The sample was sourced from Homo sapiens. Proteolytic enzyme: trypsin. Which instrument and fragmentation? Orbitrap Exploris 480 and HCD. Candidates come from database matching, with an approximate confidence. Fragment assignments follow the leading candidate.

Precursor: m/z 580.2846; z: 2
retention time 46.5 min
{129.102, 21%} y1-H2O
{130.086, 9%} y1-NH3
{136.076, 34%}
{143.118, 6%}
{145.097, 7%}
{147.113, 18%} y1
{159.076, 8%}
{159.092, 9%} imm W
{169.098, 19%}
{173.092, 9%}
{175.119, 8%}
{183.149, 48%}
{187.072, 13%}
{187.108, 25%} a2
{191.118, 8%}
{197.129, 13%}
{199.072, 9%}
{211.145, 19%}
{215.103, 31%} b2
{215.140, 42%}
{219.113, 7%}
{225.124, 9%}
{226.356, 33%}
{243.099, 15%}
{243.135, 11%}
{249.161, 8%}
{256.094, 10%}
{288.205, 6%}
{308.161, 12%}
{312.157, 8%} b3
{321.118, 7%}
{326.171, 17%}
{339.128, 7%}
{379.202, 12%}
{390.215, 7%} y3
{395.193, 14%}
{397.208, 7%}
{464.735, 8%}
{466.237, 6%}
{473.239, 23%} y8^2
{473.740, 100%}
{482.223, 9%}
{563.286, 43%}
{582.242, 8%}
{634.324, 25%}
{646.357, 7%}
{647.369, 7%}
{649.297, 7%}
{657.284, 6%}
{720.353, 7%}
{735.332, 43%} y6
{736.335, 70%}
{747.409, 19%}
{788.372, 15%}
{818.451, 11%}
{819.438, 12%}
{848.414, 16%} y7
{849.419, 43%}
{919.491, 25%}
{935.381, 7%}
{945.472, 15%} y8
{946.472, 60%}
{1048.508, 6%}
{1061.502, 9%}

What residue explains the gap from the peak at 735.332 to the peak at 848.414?
Gap 113.082: leucine or isoleucine (L/I), residue mass 113.084.

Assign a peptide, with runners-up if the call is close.
1. VDPLSEEGWK - confident

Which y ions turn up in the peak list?
y1, y3, y6, y7 and y8.

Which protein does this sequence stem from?
Histone deacetylase 7 (HDAC7, Q8WUI4), residues 864 to 873.

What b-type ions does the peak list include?
b2 and b3.

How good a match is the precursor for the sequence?
The mass error is -0.9 ppm, as the calculated m/z is 580.2851.